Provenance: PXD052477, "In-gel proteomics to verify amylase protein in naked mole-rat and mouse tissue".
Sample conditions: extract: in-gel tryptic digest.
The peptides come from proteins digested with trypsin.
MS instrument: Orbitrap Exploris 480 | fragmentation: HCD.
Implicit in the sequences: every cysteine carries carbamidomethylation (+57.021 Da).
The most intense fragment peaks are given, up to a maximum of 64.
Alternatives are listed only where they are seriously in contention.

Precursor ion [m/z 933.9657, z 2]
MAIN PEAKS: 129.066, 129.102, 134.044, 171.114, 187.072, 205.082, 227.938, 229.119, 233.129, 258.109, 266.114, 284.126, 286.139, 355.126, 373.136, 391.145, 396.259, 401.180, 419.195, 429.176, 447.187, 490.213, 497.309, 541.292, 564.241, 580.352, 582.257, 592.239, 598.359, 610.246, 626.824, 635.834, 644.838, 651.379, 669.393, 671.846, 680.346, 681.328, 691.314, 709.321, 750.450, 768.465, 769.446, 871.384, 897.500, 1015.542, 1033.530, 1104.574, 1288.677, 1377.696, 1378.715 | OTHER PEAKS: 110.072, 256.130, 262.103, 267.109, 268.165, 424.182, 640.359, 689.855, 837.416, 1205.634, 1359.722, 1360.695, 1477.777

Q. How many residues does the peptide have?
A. The peptide is 18 residues long.

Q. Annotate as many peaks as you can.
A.
129.066	int(GA)
134.044	y1
171.114	int(VA)
187.072	b2
205.082	y2
229.119	int(VE)
256.130	a3
258.109	int(EGA)
262.103	y3
266.114	b3-H2O
268.165	int(PVA)
284.126	b3
286.139	int(VEG)
373.136	y4-H2O
391.145	y4
396.259	int(KPVA)
419.195	a4
429.176	b4-H2O
447.187	b4
490.213	y5
582.257	a5
592.239	b5-H2O
610.246	b5
644.838	b12-H2O²⁺
680.346	b13-H2O²⁺
681.328	a6
691.314	b6-H2O
709.321	b6
837.416	b7
1015.542	b9-H2O
1033.530	b9
1104.574	b10
1205.634	b11
1288.677	b12-H2O
1360.695	b13-NH3
1377.696	b13

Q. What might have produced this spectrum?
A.
1) EGPYYVKPVATTAVEGAD: 99%